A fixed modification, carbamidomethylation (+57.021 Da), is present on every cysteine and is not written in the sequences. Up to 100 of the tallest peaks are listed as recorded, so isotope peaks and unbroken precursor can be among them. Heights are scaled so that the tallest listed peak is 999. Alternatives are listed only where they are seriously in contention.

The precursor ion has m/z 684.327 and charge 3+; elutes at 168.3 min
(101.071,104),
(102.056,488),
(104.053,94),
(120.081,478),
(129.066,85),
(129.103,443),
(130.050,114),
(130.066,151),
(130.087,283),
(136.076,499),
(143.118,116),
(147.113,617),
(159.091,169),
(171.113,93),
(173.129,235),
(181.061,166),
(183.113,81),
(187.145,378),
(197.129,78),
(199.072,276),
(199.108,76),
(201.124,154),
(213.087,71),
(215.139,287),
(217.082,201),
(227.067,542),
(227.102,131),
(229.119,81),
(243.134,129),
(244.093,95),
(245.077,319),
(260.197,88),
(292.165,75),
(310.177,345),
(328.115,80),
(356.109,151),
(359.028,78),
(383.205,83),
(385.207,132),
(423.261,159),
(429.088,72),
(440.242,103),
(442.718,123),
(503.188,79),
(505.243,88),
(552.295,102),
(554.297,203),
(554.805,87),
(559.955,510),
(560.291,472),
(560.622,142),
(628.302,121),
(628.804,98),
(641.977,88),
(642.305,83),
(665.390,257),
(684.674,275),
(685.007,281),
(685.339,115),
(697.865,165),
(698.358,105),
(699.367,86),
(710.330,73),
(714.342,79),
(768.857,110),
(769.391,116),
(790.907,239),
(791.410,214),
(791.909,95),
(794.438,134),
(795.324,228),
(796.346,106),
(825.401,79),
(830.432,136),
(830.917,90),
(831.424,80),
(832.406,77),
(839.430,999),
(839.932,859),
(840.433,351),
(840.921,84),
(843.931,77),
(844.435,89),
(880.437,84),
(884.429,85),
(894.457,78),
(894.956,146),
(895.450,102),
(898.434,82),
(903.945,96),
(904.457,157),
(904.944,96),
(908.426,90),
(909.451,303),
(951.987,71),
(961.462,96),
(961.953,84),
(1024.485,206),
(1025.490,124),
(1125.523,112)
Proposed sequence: EDEPWRITDN[+0.9840]ELELYK
Assignment confidence: firm, 99%
Modifications: deamidation on N10; Calculated mass: 2049.9531 Da; Share of listed intensity explained: 64%; Bonds covered: 14 of 15; From protein: Solute carrier family 12 member 2 (SLC12A2, P55011); Residues: 1128-1143; Precursor neutral mass: 2049.959 Da; Stretches of unproven order: R6-I7
Annotation:
- a_1, 102.056
- y_1-H2O, 129.103
- y_1-NH3, 130.087
- immonium Y, 136.076
- y_1, 147.113
- immonium W, 159.091
- internal IT-CO, 187.145
- internal IT-H2O, 197.129
- internal EP-CO, 199.108
- internal IT, 215.139
- a_2, 217.082
- b_2-H2O, 227.067
- internal EP, 227.102
- internal EL, 243.134
- b_2, 245.077
- y_2-H2O, 292.165
- y_2, 310.177
- b_3-H2O, 356.109
- y_3, 423.261
- internal PWR, 440.242
- b_8-H2O++, 505.243
- y_4, 552.295
- y_13+++, 559.955
- y_13+++ M+1, 560.291
- y_13+++ M+2, 560.622
- y_5, 665.390
- y_11++, 697.865
- y_12++, 790.907
- y_12++ M+1, 791.410
- y_12++ M+2, 791.909
- y_6, 794.438
- y_13-H2O++, 830.432
- y_13-NH3++, 830.917
- y_13-NH3++ M+1, 831.424
- y_13++, 839.430
- y_13++ M+1, 839.932
- y_13++ M+2, 840.433
- y_14-H2O++, 894.956
- y_14++, 903.945
- b_7-H2O, 908.426
- y_7, 909.451
- y_15++, 961.462
- y_8, 1024.485
- y_8 M+1, 1025.490
- y_9, 1125.523

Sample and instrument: The origin of the sample is Homo sapiens. Sample details: material: colorectal tissue, microdissected cells (FFPE); clinical group: adenoma. Proteins were proteolysed with trypsin. Acquired with HCD fragmentation.